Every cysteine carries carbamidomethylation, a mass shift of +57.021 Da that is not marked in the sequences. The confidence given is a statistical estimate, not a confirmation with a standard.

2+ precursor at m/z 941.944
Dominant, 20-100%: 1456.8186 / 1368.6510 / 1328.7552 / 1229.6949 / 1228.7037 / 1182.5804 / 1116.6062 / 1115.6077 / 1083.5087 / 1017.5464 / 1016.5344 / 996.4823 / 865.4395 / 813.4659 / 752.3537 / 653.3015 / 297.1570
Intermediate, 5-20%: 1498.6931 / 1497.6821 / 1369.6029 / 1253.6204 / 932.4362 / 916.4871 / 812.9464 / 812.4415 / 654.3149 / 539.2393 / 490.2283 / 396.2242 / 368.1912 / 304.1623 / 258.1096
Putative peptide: GISQEDAVSMIVNGFCR (confidence 99%)
Molecular formula: C78H127N23O27S2
Bonds covered: 9 of 16
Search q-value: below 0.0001
Stretches of unproven order: G1-Q4, V12-N13, G14-R17
Marked peaks: 1083.5087 y9; 752.3537 y6; 1182.5804 y10; 1368.6510 y12; 865.4395 y7; 996.4823 y8; 1253.6204 y11; 539.2393 y4; 490.2283 y8-NH3++; 1498.6931 y13 13C; 1497.6821 y13; 368.1912 b4-H2O

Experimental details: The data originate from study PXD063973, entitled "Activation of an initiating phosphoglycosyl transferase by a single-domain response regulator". Source species: Myxococcus xanthus DK 1622. Sample details: strain: DK1622 background; material: cells. Proteins were cut into peptides with trypsin. Note that the data were acquired on Orbitrap Exploris 480 with HCD fragmentation.